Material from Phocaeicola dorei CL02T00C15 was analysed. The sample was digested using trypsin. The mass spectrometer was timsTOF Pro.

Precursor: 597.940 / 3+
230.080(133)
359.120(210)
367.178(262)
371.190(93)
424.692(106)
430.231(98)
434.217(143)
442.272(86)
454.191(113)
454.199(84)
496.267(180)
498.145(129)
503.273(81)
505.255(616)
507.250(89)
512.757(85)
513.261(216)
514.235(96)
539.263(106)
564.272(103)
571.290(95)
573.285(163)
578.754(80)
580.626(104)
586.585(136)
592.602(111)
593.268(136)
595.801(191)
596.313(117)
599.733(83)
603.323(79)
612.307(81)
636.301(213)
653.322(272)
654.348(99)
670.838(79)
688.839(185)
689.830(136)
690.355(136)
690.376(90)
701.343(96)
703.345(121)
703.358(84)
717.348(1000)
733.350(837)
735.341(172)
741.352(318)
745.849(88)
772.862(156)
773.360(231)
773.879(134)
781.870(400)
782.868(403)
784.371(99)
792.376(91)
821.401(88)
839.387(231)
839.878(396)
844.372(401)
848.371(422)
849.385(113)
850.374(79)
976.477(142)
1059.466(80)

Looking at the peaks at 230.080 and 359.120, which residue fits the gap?
The gap amounts to 129.040; the matching residue is glutamate (E) at residue mass 129.043.

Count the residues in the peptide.
It contains 16 residues.

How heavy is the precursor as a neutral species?
By the relation M = (m/z − 1.00728) × 3, M is 1790.798 Da.

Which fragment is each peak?
b2: 230.080
b3: 359.120
y6^2: 367.178
y7^2: 424.692
y3: 434.217
y4: 505.255
y9^2: 539.263
b11^2: 578.754
y10^2: 595.801
y5: 636.301
y11^2: 653.322
y12^2: 688.839
y13^2: 717.348
y6: 733.350
y14-H2O^2: 772.862
y14-NH3^2: 773.360
y14^2: 781.870
y15^2: 839.387
y7: 848.371
y8: 976.477
b10: 1059.466

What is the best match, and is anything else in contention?
  NDEGADLTKDPMAMQR (prob. 0.99)

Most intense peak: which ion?
m/z 717.348, ion y13^2, the last 13 residues (GADLTKDPMAMQR), charge 2+.

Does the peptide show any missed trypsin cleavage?
1 found, after K9.

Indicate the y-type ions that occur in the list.
y3, y4, y5, y6, y7, y8, y9, y10, y11, y12, y13, y14 and y15.